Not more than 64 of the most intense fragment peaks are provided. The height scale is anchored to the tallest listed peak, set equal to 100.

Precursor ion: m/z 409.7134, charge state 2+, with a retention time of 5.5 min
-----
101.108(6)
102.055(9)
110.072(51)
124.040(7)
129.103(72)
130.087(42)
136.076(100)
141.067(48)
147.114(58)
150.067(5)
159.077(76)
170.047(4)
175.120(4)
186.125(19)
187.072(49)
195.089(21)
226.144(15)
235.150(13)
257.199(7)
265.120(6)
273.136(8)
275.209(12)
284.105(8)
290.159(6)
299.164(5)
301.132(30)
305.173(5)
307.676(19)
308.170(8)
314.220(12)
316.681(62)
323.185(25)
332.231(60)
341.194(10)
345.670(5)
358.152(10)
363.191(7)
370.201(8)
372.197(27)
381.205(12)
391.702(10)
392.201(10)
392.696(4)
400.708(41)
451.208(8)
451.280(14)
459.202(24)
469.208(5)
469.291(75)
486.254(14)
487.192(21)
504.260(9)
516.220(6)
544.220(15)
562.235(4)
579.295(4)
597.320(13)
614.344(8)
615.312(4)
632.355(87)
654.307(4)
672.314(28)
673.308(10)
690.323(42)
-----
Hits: {"GEYHGKK": 0.99}
Formula: C36H55N11O11
Intensity explained: 78%
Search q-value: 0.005
Neutral mass: 817.412 Da
Specificity: one end was not made by the enzyme
Ions assigned:
immonium K 101.108
immonium E 102.055
immonium H 110.072
y1-H2O 129.103
y1-NH3 130.087
immonium Y 136.076
y1 147.114
a2 159.077
int(GK) 186.125
b2 187.072
int(HG) 195.089
y4²⁺ 235.150
y2-H2O 257.199
int(YH-CO) 273.136
y2 275.209
int(YH) 301.132
y5-NH3²⁺ 308.170
y3-H2O 314.220
y5²⁺ 316.681
int(HGK) 323.185
y3 332.231
int(YHG) 358.152
y6-H2O²⁺ 372.197
y6²⁺ 381.205
precursor-H2O²⁺ 400.708
y4-H2O 451.280
a4 459.202
y4 469.291
b4 487.192
a5 516.220
b5 544.220
y5 632.355
b6-H2O 654.307
b6 672.314

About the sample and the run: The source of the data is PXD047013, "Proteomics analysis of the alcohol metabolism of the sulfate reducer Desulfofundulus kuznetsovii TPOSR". Sample: Desulfofundulus sp. TPOSR. Sample details: strain: TPOSR (DSM 110707); genome: GCF_011393055.1; material: cells; treatment: methanol (20 mM) as electron donor; time: mid-exponential phase. Digestion was done with trypsin. The mass spectrometer used was Orbitrap Exploris 480, with HCD as the fragmentation method.